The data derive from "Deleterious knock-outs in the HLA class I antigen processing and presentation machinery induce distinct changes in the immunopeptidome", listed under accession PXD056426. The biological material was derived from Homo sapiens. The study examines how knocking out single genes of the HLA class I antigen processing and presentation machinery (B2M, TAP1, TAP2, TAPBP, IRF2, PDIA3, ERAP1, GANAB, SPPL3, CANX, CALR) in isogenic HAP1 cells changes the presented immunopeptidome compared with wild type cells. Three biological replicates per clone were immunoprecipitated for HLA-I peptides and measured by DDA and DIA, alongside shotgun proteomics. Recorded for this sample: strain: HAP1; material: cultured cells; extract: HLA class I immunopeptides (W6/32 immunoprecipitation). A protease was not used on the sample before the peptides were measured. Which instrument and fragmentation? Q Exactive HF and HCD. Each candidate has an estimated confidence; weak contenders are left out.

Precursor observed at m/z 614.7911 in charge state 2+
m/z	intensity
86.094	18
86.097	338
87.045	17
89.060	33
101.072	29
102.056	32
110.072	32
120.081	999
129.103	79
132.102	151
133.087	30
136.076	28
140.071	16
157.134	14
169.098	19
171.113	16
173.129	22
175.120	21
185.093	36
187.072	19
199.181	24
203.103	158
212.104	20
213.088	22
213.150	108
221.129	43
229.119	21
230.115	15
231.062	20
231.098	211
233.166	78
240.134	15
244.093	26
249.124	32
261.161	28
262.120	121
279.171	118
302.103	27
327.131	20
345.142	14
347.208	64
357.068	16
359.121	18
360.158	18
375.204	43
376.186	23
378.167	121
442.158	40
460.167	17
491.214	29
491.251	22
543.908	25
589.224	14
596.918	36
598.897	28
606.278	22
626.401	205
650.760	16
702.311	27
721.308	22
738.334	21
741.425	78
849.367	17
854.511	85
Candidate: TEFIDDQTFL, probability 0.99
PTMs: none | Formula: C56H81N11O20 | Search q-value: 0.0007 | Order not fixed by the main ion series: T1-E2
Assignments:
ion	m/z
immonium L/I	86.097
immonium Q	101.072
immonium E	102.056
immonium F	120.081
y1+	132.102
a2+	203.103
int QT-H2O	212.104
b2-H2O+	213.088
int TF-CO	221.129
int ID	229.119
int QT	230.115
int DD	231.062
b2+	231.098
int DQ	244.093
int TF	249.124
y2-H2O+	261.161
y2+	279.171
int DQT-H2O	327.131
int DQT	345.142
int DDQ	359.121
b3-H2O+	360.158
int FID	376.186
b3+	378.167
int DDQT	460.167
int FIDD	491.214
b4+	491.251
b5+	606.278
b6+	721.308
y6+	738.334
b7+	849.367